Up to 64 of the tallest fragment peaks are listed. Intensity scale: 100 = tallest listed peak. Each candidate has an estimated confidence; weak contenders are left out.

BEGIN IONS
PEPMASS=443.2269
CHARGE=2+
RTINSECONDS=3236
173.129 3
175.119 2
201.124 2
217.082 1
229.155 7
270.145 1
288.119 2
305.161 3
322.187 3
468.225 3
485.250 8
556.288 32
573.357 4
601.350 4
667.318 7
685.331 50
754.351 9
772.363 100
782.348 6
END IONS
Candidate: LSEAYFR (prob. 99%)
Chemical formula: C41H60N10O12; Calculated mass: 884.4392 Da; Mass error: +0.0 ppm; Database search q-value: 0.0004; Neutral mass: 884.439 Da; Order not fixed by the main ion series: none
Assigned peaks:
mz,ion
173.129,a2+
175.119,y1+
201.124,b2+
217.082,SE internal
288.119,SEA internal
305.161,y2-NH3+
322.187,y2+
468.225,y3-NH3+
485.250,y3+
556.288,y4+
667.318,y5-H2O+
685.331,y5+
754.351,y6-H2O+
772.363,y6+

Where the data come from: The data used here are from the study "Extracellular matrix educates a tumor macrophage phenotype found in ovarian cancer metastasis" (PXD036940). This sample is of Homo sapiens origin. Conditions of this sample: clinical group: ovarian cancer metastasis; extract: ECM enrichment, urea solubilization, trypsin digest. The protein sample was treated with trypsin for digestion. The mass spectrometer used for acquisition was Q Exactive.